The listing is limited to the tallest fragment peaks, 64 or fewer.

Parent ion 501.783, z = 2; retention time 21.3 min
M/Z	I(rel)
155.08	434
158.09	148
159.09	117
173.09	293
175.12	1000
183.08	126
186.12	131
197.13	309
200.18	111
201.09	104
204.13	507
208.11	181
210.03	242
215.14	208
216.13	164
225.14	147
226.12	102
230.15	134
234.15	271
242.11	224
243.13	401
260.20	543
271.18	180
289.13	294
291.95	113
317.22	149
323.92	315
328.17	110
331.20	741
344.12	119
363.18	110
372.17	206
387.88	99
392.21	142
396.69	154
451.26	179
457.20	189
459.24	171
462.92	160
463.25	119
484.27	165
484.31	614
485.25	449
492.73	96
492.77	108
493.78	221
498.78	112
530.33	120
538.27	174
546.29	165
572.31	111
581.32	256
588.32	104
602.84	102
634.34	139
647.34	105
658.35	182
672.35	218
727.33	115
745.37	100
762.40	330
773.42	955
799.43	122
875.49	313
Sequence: TKDNNLLGK
Estimated probability: 45%
Ion assignments:
204.13  y2
317.22  y3
773.42  y7
451.26  y8²⁺
230.15  b2
799.43  b7
186.12  y2-H2O
492.77  precursor-H2O²⁺

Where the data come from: Sampled organism(s): Chlamydomonas reinhardtii. Proteins were cut into peptides with trypsin. Instrument for these spectra: Orbitrap Exploris 480.